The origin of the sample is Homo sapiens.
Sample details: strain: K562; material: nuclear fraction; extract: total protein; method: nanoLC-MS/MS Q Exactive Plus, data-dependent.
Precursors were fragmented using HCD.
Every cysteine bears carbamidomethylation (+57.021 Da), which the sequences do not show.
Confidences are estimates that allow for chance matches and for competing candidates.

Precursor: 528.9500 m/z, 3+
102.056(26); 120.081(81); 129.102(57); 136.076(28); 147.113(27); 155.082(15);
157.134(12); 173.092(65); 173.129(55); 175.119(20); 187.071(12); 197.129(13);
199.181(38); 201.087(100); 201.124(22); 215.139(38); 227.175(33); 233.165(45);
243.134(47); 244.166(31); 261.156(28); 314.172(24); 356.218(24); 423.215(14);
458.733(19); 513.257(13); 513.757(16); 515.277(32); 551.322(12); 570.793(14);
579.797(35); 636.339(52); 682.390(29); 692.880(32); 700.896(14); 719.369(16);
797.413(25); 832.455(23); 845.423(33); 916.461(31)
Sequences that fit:
* AEILELAGNAARDNK | 99%
Calculated mass: 1583.8267 Da
Precursor mass error: +0.9 ppm
Intensity explained: 61%
Bond coverage: 8 of 14
Peaks accounted for: {"147.113": "y1+ +K", "261.156": "y2+ +N", "845.423": "y8+", "423.215": "y8++", "916.461": "y9+ +A", "458.733": "y9++", "515.277": "y10++ +L", "579.797": "y11++ +E", "636.339": "y12++ +L", "692.880": "y13++ +I", "201.087": "b2+ +AE", "314.172": "b3+ +I", "129.102": "y1-H2O+", "570.793": "y11-H2O++", "173.092": "a2+", "199.181": "internal-IL-CO", "215.139": "internal-EI-CO", "227.175": "internal-IL", "243.134": "internal-EI", "356.218": "internal-EIL", "102.056": "imm(E)"}